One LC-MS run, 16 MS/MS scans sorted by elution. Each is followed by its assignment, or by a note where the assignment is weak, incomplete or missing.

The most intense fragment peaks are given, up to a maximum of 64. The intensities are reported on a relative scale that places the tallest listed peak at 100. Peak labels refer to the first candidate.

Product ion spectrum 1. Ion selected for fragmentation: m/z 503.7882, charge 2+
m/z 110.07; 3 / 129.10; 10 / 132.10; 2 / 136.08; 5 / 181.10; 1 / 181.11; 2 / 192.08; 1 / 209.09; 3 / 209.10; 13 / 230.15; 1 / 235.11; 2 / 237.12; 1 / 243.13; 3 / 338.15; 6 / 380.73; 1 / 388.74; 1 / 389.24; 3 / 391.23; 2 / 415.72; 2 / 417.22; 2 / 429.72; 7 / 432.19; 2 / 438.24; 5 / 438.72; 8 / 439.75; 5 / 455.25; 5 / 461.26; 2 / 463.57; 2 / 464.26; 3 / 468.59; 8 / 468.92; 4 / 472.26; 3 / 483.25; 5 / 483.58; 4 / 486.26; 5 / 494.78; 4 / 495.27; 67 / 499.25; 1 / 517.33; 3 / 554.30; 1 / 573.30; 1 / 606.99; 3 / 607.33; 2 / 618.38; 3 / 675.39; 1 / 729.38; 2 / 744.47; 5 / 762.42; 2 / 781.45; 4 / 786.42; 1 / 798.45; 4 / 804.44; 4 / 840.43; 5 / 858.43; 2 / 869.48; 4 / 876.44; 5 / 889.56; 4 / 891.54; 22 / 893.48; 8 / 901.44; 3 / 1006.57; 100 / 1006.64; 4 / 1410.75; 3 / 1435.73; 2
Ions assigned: -
Rank 1: none found

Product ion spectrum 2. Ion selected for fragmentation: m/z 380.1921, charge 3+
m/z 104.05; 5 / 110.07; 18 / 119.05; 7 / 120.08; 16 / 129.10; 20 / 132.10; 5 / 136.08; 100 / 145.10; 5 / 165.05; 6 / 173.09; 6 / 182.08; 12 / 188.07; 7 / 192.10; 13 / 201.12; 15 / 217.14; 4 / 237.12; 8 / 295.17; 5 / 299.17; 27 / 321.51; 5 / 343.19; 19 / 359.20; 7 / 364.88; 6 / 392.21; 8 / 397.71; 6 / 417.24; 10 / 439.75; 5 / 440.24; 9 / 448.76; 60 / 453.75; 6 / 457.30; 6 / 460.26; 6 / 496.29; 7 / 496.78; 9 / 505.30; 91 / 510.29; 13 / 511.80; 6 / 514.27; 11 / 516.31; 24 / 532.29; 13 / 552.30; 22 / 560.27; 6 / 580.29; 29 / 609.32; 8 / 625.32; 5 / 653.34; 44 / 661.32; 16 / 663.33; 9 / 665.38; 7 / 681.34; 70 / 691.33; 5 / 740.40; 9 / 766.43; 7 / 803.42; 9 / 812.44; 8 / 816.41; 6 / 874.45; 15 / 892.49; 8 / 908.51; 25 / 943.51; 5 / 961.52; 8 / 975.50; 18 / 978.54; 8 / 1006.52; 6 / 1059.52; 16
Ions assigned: -
Rank 1: unidentified

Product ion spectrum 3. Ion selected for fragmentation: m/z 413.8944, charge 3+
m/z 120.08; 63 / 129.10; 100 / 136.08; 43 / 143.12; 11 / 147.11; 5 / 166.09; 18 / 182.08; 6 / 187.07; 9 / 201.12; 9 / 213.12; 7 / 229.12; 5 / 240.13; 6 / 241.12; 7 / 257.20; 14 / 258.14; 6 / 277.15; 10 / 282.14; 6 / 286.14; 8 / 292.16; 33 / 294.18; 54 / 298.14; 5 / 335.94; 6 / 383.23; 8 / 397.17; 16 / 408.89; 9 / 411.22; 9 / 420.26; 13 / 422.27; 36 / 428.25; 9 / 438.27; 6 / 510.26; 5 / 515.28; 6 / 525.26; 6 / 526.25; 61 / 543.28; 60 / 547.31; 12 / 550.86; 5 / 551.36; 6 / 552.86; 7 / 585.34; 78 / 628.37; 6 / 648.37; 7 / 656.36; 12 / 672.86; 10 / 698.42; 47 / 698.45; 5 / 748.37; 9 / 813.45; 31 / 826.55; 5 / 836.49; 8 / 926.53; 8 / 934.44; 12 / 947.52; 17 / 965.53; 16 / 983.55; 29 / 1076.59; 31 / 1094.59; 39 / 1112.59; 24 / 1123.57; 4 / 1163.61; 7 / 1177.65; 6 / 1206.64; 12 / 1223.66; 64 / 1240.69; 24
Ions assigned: -
Rank 1: no confident match

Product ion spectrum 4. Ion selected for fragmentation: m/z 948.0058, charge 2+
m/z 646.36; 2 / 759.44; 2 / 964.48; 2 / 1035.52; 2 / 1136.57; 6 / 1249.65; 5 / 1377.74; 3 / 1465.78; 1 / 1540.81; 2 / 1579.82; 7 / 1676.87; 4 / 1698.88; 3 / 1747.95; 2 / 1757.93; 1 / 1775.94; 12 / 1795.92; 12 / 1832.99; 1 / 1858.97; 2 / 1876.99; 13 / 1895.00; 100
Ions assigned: -
Rank 1: no peptide assigned

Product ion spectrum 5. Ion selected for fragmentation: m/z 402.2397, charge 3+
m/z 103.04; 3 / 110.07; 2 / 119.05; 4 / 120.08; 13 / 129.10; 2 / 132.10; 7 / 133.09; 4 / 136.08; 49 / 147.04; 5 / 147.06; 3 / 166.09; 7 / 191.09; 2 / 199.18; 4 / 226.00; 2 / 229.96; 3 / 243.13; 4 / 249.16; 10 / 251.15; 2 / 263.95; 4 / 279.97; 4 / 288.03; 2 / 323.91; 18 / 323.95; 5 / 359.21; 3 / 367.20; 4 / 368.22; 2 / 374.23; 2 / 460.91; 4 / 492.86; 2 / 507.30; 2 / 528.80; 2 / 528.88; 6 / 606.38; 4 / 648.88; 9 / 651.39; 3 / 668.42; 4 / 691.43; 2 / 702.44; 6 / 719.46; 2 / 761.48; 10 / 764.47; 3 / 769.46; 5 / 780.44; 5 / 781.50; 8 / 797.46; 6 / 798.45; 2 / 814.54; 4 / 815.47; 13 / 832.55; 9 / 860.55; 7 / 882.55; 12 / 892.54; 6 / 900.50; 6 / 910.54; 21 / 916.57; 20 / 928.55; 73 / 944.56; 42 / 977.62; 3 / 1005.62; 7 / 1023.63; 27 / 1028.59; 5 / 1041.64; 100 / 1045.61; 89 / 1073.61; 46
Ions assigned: y1 132.10, imm Y 136.08, y2-H2O 243.13, a2 249.16, b8-NH3++ 528.80, b5 702.44, y6-H2O 797.46, y6-NH3 798.45, y6 815.47, y7-H2O 910.54, a7 916.57, y7 928.55, b7 944.56, y8-H2O 1023.63, y8 1041.64, a8 1045.61, b8 1073.61
Rank 1: YLIRRIEEL (90%)

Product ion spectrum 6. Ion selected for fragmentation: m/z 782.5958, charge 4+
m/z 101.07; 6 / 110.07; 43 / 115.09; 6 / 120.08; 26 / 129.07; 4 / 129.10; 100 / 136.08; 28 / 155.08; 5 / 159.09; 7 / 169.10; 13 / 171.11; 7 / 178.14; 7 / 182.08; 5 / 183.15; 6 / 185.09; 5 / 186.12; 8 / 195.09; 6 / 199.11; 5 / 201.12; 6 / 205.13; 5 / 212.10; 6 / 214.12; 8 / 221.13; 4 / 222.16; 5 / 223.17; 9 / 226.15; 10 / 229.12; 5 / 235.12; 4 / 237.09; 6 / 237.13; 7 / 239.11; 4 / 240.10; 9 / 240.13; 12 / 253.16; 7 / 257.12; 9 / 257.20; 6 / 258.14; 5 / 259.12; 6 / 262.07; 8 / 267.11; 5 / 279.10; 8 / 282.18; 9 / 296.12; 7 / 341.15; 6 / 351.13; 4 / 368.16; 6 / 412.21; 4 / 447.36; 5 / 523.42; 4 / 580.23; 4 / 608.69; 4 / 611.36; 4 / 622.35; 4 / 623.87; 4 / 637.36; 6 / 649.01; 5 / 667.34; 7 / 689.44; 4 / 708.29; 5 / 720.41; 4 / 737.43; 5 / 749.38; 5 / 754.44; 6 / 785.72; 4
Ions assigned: -
Rank 1: no peptide assigned

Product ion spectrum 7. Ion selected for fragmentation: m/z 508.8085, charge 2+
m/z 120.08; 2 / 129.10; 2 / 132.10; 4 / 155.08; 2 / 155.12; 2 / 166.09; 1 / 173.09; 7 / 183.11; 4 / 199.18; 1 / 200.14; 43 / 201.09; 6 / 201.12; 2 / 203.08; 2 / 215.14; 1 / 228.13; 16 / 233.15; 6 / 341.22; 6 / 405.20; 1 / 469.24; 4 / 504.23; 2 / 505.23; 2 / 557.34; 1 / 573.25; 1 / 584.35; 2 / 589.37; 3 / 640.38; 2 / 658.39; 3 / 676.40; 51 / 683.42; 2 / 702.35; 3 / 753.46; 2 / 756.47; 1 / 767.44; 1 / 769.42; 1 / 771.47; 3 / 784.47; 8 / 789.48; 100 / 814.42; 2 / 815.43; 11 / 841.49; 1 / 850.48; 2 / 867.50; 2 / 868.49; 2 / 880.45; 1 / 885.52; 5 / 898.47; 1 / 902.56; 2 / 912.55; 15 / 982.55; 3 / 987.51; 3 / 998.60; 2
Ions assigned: y1 132.10, LS-H2O internal 183.11, a2 200.14, LS internal 201.12, y2-H2O 215.14, b2 228.13, y2 233.15, b3 341.22, b5 584.35, y5 589.37, y6-H2O 658.39, y6 676.40, a7 756.47, b7-NH3 767.44, y7-H2O 771.47, b7 784.47, y7 789.48, b8-H2O 867.50, b8-NH3 868.49, b8 885.52
Rank 1: QVLSRLSTL (95%)

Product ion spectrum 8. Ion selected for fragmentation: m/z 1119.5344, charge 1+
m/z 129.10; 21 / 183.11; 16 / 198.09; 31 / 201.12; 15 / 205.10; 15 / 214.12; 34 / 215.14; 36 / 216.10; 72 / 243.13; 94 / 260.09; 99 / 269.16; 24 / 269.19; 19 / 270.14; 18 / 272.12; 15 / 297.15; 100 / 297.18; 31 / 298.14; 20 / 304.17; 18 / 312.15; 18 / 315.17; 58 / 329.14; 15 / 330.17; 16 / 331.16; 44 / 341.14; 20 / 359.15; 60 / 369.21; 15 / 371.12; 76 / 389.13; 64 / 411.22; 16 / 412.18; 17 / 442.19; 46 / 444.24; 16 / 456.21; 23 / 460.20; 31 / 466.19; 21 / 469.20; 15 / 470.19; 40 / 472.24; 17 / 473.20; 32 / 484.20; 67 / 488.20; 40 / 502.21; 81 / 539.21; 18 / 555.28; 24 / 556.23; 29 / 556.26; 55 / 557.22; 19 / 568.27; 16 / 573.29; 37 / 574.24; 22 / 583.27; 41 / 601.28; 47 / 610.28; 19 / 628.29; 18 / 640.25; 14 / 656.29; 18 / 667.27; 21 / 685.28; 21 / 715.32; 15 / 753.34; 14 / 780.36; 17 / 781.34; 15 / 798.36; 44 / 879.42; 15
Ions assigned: y1 205.10, a2 215.14, b2 243.13, SGD internal 260.09, GDV internal 272.12, VNT-H2O internal 297.15, y2 304.17, VNT internal 315.17, DVN internal 329.14, b3 330.17, SGDV internal 359.15, ESGD internal 389.13, b5-H2O 484.20, b5 502.21, a6 573.29, b6-H2O 583.27, b6 601.28, b7 715.32, b8-H2O 798.36
Rank 1: LESGDVNTVW (95%)

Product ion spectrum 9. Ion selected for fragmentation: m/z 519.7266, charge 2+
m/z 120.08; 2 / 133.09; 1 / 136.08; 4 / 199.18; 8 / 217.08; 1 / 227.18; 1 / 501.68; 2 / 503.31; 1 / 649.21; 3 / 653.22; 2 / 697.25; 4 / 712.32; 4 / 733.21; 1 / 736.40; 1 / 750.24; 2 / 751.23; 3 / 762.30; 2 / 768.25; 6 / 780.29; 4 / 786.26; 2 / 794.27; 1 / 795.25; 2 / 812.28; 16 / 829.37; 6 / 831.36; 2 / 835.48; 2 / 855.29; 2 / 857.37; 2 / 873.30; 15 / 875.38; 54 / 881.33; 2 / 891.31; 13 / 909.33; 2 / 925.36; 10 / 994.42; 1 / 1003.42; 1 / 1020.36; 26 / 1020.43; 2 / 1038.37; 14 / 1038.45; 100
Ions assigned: -
Rank 1: unknown

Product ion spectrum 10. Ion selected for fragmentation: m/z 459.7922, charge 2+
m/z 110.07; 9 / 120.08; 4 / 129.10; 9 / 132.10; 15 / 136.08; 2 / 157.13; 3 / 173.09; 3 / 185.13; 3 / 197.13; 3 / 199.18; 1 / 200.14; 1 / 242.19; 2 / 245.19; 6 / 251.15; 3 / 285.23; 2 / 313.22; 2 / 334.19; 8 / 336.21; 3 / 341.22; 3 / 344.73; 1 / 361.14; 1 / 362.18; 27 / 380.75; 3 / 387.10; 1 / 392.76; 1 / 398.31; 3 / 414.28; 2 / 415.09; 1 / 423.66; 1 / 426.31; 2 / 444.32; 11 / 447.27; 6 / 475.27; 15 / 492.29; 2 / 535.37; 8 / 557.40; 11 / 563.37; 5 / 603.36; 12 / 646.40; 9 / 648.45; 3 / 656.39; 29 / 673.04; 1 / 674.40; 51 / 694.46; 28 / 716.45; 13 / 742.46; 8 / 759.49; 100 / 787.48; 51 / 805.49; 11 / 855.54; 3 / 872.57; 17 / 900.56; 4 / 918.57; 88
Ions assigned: imm H 110.07, y1 132.10, AL-CO internal 157.13, AL internal 185.13, a2 197.13, KA internal 200.14, LK internal 242.19, y2 245.19, LH internal 251.15, LKA internal 313.22, a3 334.19, b3 362.18, y4-H2O 426.31, y4 444.32, a4 447.27, b4 475.27, y5 557.40, b5 603.36, a6 646.40, b6-H2O 656.39, b6 674.40, y6 694.46, a7 759.49, b7 787.48, p 918.57
Rank 1: [Gln->pyro-Glu]-QLHLKALL (95%)

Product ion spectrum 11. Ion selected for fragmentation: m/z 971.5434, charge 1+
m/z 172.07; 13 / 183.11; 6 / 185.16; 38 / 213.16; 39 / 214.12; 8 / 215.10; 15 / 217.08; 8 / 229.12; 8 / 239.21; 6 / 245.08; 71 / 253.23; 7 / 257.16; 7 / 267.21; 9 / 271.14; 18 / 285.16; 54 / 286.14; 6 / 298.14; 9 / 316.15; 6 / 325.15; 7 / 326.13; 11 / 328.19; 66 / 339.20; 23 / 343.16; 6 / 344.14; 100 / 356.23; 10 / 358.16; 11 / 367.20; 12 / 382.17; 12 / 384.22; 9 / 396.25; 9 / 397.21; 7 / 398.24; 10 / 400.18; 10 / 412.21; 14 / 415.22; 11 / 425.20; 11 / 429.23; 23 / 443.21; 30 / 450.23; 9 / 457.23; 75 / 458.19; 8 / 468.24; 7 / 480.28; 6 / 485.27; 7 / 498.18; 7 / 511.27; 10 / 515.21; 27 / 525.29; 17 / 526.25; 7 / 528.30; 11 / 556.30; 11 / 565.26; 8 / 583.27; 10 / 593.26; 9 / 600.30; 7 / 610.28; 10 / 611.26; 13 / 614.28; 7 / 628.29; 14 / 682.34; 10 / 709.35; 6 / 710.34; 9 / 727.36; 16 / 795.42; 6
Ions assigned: a2 185.16, b2 213.16, VNG internal 271.14, NGL internal 285.16, EVN-H2O internal 325.15, VDE-H2O internal 326.13, b3 328.19, EVN internal 343.16, VDE internal 344.14, VNGL internal 384.22, y4-H2O 398.24, EVNG internal 400.18, a4 429.23, VDEV internal 443.21, b4 457.23, DEVN internal 458.19, a5 528.30, b5 556.30, b7-H2O 709.35, b7-NH3 710.34, b7 727.36
Rank 1: IVDEVNGLI (90%)

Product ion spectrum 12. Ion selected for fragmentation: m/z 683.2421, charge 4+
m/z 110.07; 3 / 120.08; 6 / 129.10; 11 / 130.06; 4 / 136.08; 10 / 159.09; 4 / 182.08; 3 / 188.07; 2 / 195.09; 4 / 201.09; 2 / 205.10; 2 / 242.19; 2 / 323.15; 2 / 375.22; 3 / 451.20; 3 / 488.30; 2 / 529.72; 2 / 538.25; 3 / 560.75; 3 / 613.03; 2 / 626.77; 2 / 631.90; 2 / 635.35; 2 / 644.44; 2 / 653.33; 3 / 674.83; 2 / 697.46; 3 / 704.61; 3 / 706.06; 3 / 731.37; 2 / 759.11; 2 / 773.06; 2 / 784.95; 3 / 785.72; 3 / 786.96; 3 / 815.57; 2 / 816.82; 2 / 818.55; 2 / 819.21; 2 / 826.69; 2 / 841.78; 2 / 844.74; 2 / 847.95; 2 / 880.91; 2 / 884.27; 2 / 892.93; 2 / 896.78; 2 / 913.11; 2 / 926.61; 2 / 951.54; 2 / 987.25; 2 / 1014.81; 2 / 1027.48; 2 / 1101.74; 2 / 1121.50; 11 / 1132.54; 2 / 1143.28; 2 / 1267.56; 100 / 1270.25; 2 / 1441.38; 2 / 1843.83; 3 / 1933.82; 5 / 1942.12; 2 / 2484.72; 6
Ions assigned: -
Rank 1: no confident match

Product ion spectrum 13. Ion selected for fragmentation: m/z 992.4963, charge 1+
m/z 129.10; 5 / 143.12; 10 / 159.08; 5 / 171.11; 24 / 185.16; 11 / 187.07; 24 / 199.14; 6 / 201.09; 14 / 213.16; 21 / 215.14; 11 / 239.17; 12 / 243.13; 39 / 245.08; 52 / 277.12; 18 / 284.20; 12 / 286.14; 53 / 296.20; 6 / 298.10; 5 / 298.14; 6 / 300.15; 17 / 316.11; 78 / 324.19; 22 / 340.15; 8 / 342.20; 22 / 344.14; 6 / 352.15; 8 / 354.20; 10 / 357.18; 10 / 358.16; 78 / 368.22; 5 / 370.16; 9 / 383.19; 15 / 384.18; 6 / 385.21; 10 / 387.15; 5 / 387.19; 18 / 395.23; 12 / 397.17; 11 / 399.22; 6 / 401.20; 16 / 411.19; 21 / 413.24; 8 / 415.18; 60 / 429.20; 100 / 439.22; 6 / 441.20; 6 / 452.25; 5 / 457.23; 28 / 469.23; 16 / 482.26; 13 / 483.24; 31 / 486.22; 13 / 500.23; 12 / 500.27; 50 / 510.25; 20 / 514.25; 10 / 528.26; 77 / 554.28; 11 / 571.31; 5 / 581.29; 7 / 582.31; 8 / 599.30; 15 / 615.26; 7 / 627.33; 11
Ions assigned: a2 143.12, b2 171.11, y2-H2O 277.12, LVA internal 284.20, b3 286.14, ADE-H2O internal 298.10, VAE internal 300.15, ADE internal 316.11, ELV-H2O internal 324.19, DEL-H2O internal 340.15, ELV internal 342.20, DEL internal 358.16, a4 387.19, b4-H2O 397.17, ELVA internal 413.24, b4 415.18, ADEL internal 429.20, DELV internal 457.23, a5 500.27, b5-H2O 510.25, b5 528.26, b6 627.33
Rank 1: VADELVAEF (90%)

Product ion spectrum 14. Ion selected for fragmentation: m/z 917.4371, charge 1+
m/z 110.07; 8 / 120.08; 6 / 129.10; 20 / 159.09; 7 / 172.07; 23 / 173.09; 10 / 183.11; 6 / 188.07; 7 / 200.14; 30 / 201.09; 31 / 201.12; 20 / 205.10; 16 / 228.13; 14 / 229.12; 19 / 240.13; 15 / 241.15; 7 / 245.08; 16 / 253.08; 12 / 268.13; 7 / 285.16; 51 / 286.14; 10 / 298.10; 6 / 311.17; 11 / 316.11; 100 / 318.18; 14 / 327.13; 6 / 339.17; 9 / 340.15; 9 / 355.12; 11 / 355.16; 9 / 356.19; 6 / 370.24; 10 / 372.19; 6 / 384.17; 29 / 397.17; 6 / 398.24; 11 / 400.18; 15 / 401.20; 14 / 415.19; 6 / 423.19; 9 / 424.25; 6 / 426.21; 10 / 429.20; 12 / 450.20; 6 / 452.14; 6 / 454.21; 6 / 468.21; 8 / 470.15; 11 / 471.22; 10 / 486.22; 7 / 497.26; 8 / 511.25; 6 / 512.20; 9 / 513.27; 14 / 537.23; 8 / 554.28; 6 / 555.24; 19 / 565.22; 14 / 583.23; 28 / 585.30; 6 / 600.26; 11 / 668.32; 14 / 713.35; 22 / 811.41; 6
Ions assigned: imm W 159.09, a2 173.09, b2 201.09, y1 205.10, LGN internal 285.16, DLG internal 286.14, b3 316.11, y2 318.18, LGNL internal 398.24, DLGN internal 400.18, a4 401.20, b4 429.20, b5-H2O 468.21, b5 486.22, b6-NH3 583.23, y5-NH3 585.30, b6 600.26, b7 713.35
Rank 1: AEDLGNLW (90%)

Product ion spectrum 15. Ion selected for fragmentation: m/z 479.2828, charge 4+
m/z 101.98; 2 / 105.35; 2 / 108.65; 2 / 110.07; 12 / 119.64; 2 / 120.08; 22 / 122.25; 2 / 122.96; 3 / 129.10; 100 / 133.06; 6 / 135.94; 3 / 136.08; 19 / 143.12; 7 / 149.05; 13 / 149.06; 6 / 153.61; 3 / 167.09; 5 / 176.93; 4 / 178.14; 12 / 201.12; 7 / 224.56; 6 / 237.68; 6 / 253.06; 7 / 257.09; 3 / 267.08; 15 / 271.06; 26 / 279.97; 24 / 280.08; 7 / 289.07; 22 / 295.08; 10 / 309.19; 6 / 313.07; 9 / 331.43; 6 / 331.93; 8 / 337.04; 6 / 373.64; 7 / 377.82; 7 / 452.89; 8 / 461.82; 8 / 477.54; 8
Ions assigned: -
Rank 1: unassigned

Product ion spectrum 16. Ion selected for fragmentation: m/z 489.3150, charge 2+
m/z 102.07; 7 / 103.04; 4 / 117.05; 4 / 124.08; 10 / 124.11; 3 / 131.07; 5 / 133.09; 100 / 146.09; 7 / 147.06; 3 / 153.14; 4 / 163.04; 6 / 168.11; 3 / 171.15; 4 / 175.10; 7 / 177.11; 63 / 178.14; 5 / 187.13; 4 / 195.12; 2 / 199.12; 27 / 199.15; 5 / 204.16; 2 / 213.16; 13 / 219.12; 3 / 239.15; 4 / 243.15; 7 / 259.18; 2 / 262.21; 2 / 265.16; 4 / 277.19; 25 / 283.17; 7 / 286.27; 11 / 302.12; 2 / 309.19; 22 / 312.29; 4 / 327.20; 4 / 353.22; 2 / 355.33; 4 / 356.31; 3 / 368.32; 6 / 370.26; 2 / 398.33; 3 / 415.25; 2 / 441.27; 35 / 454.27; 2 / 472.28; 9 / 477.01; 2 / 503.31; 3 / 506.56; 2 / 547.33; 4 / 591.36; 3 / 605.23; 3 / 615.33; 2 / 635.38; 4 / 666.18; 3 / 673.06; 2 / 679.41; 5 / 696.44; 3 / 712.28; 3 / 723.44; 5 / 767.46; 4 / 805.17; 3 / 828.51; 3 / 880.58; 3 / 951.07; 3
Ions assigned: -
Rank 1: no confident match

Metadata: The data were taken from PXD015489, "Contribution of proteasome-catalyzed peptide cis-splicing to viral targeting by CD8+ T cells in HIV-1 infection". Taxon: Homo sapiens. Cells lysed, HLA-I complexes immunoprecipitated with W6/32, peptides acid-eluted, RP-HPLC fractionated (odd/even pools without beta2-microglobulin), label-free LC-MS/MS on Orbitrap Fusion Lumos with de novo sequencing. Sample details: strain: C8166; material: T cell line cells; treatment: uninfected; extract: HLA class I-bound peptides (W6/32 immunoprecipitation). Protease digestion: not performed. Data acquired on Orbitrap Fusion Lumos.